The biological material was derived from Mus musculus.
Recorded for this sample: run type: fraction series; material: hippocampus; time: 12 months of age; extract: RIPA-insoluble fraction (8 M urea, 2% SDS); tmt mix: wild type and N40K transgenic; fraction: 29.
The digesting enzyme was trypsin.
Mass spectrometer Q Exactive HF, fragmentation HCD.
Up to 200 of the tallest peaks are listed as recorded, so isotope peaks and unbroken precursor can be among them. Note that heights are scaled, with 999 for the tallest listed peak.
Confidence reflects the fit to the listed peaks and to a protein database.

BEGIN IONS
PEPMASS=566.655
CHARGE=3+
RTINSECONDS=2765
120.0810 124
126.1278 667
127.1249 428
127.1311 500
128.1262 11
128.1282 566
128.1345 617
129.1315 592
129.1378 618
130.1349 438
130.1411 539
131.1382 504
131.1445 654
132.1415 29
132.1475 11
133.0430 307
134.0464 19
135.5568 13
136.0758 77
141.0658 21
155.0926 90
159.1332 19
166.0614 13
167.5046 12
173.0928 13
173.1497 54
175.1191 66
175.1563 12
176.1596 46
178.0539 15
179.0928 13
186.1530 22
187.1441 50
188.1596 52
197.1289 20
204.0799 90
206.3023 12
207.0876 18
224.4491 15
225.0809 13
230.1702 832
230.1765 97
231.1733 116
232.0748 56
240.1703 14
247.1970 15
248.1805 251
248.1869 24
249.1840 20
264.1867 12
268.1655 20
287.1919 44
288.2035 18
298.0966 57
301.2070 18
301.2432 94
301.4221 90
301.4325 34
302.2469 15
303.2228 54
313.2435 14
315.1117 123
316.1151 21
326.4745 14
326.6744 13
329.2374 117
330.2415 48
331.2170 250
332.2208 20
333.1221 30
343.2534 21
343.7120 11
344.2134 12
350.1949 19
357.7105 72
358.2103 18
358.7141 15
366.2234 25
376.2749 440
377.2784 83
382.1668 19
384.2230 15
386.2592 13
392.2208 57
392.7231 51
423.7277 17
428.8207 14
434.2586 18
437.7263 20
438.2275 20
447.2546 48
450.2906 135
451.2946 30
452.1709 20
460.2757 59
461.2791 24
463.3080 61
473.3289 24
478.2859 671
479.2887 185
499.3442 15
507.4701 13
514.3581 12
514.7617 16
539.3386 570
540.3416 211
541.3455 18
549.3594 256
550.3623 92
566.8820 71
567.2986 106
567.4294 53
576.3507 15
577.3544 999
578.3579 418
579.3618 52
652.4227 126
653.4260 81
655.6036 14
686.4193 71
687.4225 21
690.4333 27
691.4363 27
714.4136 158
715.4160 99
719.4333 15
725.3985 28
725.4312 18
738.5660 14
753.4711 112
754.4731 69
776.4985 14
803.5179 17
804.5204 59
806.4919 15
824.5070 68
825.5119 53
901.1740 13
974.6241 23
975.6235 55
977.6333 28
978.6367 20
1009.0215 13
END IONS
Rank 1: (tmt)-TFVHC(cam)ATIYK(tmt)
Reliability: confident
Other contenders: n/a
Mods: a TMT 6/10/11-plex tag on the N-terminus, carbamidomethylation on C5 and a TMT 6/10/11-plex tag on K10
Formula: C73[13C]8H126N16[15N]2O19S
Monoisotopic mass: 1696.9376 Da
Intensity explained: 84%
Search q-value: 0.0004
Annotated peaks:
y1	376.2749
y2	539.3386
y3	652.4227
y4	753.4711
y5	824.5070
b1	331.2170
b2	478.2859
b3	577.3544
b4	714.4136
b4²⁺	357.7105
b5²⁺	437.7263
y5-H2O	806.4919
b2-H2O	460.2757
b7-H2O²⁺	514.7617
a1	303.2228
a2	450.2906
a3	549.3594
a4	686.4193
internal AT	173.0928
internal C(cam)A-CO	204.0799
internal C(cam)A	232.0748
internal HC(cam)	298.0966
internal C(cam)AT-H2O	315.1117
internal C(cam)AT	333.1221
imm. F	120.0810
imm. C(cam)	133.0430
imm. Y	136.0758
intact tag	230.1702
tag reporter	126.1278
tag reporter	127.1249
tag reporter	127.1311
tag reporter	128.1262
tag reporter	128.1282
tag reporter	128.1345
tag reporter	129.1315
tag reporter	129.1378
tag reporter	130.1349
tag reporter	130.1411
tag reporter	131.1382
tag reporter	131.1445
tag reporter+i	132.1415
tag reporter+i	132.1475
imm. C(cam)+i	134.0464
intact tag+i	231.1733
internal C(cam)AT-H2O+i	316.1151
b1+i	332.2208
b4²⁺+i	358.2103
b4²⁺+2i	358.7141
y1+i	377.2784
b5²⁺+i	438.2275
a2+i	451.2946
b2-H2O+i	461.2791
b2+i	479.2887
y2+i	540.3416
y2+2i	541.3455
a3+i	550.3623
b3+i	578.3579
b3+2i	579.3618
y3+i	653.4260
a4+i	687.4225
b4+i	715.4160
y4+i	754.4731
y5+i	825.5119